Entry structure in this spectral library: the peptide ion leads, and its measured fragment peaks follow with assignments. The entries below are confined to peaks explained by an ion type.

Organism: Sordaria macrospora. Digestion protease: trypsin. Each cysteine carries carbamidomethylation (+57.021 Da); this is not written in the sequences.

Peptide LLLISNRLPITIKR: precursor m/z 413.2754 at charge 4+
175.118	12	y1
199.181	68	a2
227.175	19	b2
303.213	2	y2
358.183	3	internal SNR
416.296	3	y3
471.265	3	internal ISNR
517.345	14	y4
555.862	2	y9++
630.427	3	y5
727.482	13	y6
840.552	4	y7
1180.716	8	y10-NH3
1197.739	100	y10
1292.795	2	y11-H2O
1310.826	50	y11
1423.902	9	y12
Certainty: near certain, 99%